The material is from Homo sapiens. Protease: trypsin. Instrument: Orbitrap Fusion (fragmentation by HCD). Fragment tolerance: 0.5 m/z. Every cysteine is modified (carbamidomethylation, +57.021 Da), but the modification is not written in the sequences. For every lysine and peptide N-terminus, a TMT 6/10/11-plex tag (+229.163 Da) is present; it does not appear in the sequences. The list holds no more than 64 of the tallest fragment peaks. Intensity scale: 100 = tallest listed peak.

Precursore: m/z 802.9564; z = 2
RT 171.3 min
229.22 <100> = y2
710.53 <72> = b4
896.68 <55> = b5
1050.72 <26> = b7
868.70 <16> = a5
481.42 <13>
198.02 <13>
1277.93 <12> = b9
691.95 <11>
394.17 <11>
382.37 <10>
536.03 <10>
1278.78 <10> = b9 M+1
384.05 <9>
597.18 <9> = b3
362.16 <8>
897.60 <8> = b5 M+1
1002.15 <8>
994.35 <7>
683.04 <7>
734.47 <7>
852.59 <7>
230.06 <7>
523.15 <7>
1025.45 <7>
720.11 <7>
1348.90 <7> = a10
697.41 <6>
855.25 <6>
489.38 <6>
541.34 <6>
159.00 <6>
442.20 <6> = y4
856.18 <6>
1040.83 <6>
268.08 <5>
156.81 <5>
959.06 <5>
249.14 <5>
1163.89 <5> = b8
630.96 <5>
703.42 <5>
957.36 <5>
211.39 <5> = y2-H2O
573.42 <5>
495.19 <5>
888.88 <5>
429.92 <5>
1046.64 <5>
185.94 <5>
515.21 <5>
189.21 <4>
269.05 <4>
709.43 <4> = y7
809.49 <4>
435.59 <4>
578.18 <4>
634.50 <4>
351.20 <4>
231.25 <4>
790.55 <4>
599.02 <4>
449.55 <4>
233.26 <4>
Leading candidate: YGFLWPGLNVPL (high)
Matched intensity: 52%; Bonds covered: 7 of 11; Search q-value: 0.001; Protein match: Small ribosomal subunit protein uS5m (MRPS5, P82675); Residues: 137-148; Species: Homo sapiens; Precursor neutral mass: 1603.898 Da; Termini: one end was not made by the enzyme; Residues the ladder does not order: Y1-F3, P6-G7, P11-L12